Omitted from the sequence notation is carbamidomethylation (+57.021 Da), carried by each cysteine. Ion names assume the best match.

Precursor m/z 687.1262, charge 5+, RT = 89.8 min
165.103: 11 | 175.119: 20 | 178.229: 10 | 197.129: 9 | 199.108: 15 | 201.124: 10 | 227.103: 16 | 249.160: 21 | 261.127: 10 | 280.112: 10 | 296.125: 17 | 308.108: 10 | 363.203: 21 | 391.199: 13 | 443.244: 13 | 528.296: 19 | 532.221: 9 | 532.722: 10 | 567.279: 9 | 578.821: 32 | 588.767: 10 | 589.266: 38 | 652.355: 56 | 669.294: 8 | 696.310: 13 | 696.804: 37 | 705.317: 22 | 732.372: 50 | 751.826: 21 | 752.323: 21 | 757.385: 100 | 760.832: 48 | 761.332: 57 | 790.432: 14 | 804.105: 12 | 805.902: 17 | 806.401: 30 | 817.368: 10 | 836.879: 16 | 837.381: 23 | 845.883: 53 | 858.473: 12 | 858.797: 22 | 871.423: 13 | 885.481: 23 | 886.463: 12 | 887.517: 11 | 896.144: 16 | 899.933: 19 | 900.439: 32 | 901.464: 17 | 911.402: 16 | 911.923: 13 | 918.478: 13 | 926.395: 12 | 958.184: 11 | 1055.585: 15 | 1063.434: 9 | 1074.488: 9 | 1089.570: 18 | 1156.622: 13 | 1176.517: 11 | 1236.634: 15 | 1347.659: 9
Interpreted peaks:
y1 +R 175.119
y6 757.385
y7 +K 885.481
y7++ 443.244
y9 +GL 1055.585
y9++ 528.296
y10 +T 1156.622
y10++ 578.821
y11++ +F 652.355
y12++ +C 732.372
y13++ +F 805.902
y14++ +M 871.423
y15++ +G 899.933
b9 1063.434
b9++ 532.221
b10 +I 1176.517
b10++ 588.767
b12++ +TD 696.804
b13++ +Q 760.832
b14++ +I 817.368
b15++ +G 845.883
b16++ +M 911.402
b13-H2O++ 751.826
b13-NH3++ 752.323
b15-H2O++ 836.879
internal PE-CO 199.108
internal PE 227.103
internal FC-CO 280.112
internal FC 308.108
b9++ isotope 532.722
b13++ isotope 761.332
y13++ isotope 806.401
b15-H2O++ isotope 837.381
y15++ isotope 900.439
Call: EGSSHNWQHITDQIGMFCFTGLKPEQVER (0.99)
Molecular formula: C149H223N43O47S2
Monoisotopic mass: 3430.5823 Da
Precursor mass error: +3.6 ppm
Protein match: Aspartate aminotransferase, mitochondrial (Got2, P05202)
Taxon: Mus musculus
Stretches of unproven order: E1-H9, T11-D12, G21-L22, P24-E28

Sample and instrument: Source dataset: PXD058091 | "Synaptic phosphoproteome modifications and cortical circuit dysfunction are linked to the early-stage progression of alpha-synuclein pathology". organism=Mus musculus. Sample conditions: strain: C57; material: sensorimotor cortex homogenate; treatment: monomeric alpha-synuclein (control); time: 3 months post-injection; extract: phosphopeptide enrichment (PolyMAC). Proteins were subjected to digestion with trypsin. Acquisition details: instrument Orbitrap Fusion Lumos, fragmentation HCD.